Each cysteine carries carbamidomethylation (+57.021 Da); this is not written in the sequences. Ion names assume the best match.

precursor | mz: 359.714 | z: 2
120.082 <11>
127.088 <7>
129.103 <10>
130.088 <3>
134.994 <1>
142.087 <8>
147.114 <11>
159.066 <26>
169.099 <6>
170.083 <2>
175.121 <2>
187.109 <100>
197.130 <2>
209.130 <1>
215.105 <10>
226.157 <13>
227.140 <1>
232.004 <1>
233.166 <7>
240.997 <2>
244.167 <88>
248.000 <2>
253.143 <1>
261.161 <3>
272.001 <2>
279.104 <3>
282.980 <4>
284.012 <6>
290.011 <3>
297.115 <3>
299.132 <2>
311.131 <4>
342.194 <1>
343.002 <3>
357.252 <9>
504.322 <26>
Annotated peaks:
| m/z | ion |
|---|---|
| 147.114 | y1 +K |
| 244.167 | y2 +P |
| 357.252 | y3 +L |
| 504.322 | y4 +F |
| 215.105 | b2 +DV |
| 129.103 | y1-H2O |
| 130.088 | y1-NH3 |
| 226.157 | y2-H2O |
| 227.140 | y2-NH3 |
| 187.109 | a2 |
| 233.166 | FL-CO internal |
| 261.161 | FL internal |
| 120.082 | imm(F) |
Likeliest peptide: DVFLPK (tentative, 60%) / DVFIPK (speculative, 30%)
The sequence fits with Ile and with Leu.

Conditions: Taxonomy: Homo sapiens. Proteins were cut into peptides with trypsin. The spectra were recorded with HCD fragmentation.